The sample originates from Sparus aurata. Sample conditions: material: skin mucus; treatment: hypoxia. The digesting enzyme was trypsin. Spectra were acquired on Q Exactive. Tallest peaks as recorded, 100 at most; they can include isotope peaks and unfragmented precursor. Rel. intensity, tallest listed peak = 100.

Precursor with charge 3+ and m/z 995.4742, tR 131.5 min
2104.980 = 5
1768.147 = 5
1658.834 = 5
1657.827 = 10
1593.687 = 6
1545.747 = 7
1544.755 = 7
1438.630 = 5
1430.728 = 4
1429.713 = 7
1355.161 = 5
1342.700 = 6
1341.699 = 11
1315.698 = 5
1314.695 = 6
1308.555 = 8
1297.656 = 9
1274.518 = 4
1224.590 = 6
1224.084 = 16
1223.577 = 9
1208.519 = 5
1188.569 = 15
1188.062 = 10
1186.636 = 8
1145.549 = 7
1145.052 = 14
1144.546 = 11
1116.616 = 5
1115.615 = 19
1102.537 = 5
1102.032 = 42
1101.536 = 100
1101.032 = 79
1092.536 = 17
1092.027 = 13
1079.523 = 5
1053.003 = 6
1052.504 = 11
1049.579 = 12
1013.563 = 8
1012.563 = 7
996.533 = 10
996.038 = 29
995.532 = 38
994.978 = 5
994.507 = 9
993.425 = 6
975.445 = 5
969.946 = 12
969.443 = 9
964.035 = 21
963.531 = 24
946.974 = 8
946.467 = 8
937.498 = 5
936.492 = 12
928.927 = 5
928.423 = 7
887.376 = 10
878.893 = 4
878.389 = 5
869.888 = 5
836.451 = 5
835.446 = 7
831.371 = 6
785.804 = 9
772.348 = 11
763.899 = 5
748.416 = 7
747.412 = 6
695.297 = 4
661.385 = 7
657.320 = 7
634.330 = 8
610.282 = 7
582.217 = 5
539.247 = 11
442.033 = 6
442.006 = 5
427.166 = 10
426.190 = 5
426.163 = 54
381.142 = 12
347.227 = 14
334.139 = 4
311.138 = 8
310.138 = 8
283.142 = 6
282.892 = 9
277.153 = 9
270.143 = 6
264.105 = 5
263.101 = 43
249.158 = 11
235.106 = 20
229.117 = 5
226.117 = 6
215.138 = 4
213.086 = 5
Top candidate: DFYLASSPPDSFLDDQHLTSSGSAVTVK
How sure: confident
Formula: C132H198N32O47; Calculated monoisotopic mass: 2983.4087 Da; Explained intensity: 63%; Source protein: 5'-AMP-activated protein kinase catalytic subunit alpha-1 (PRKAA1, A0A671W2A7); Position in protein: 340-367; Taxon: Sparus aurata; Measured neutral mass: 2983.401 Da; Residues whose order the peaks leave open: D1-F2, P9-D10, S11-F12, G22-V25, T26-K28
Assigned peaks: int PD at 213.086, y4-NH3++ at 215.138, int LD at 229.117, a2+ at 235.106, int YL-CO at 249.158, b2+ at 263.101, b2+ 13C at 264.105, int YL at 277.153, int FY-CO at 283.142, int PPD at 310.138, int FY at 311.138, y3+ at 347.227, b3+ at 426.163, b3+ 13C at 427.166, b4+ at 539.247, b5+ at 610.282, int PPDSFL at 657.320, y7+ at 661.385, y8+ at 748.416, y9+ at 835.446, y9+ 13C at 836.451, y10+ at 936.492, y10+ 13C at 937.498, y18++ at 946.467, y18++ 13C at 946.974, y11+ at 1049.579, y20++ at 1052.504, y20++ 13C at 1053.003, y21-H2O++ at 1092.027, y21-H2O++ 13C at 1092.536, y21++ at 1101.032, y21++ 13C at 1101.536, y21++ 13C2 at 1102.032, y21++ 13C3 at 1102.537, y22++ at 1144.546, y22++ 13C at 1145.052, y22++ 13C2 at 1145.549, y12+ at 1186.636, y23++ at 1188.062, y23++ 13C at 1188.569, y24++ at 1223.577, y24++ 13C at 1224.084, y24++ 13C2 at 1224.590, y13-NH3+ at 1297.656, y13+ at 1314.695, y13+ 13C at 1315.698, y14+ at 1429.713, y14+ 13C at 1430.728, y15+ at 1544.755, y15+ 13C at 1545.747, y16+ at 1657.827, y16+ 13C at 1658.834